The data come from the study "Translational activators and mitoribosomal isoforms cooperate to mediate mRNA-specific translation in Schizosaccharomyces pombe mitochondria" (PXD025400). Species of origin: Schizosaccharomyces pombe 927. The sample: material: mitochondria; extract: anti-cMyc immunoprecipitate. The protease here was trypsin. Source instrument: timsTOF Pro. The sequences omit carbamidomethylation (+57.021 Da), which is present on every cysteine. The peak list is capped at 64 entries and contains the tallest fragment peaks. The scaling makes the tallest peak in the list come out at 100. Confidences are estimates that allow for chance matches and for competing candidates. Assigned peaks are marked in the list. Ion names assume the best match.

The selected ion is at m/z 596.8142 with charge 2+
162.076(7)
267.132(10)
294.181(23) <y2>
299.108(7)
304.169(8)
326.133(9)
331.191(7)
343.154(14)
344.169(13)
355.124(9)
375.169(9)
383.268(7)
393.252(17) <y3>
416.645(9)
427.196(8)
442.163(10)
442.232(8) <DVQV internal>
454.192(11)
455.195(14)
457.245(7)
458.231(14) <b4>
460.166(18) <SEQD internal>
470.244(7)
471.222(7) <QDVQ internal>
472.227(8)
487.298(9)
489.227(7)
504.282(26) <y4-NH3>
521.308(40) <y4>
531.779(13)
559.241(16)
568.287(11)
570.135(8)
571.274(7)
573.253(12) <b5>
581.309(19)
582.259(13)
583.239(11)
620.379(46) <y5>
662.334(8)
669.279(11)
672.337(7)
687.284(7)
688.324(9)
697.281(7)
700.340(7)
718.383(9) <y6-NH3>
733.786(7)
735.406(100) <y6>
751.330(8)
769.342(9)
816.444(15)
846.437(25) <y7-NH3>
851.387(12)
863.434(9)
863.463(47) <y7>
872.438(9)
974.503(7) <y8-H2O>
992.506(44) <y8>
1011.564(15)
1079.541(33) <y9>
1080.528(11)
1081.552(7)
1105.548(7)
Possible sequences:
#1 LSEQDVQVFK [0.99]
Modifications: none | Elemental formula: C53H85N13O18 | Monoisotopic mass: 1191.6136 Da | Error: +0.2 ppm | Matched intensity: 51% | Bond coverage: 8 of 9 | Source protein: Putative D-lactate dehydrogenase C713.03, mitochondrial (SPBC713.03, Q9C1X2) | Residues whose order the peaks leave open: F9-K10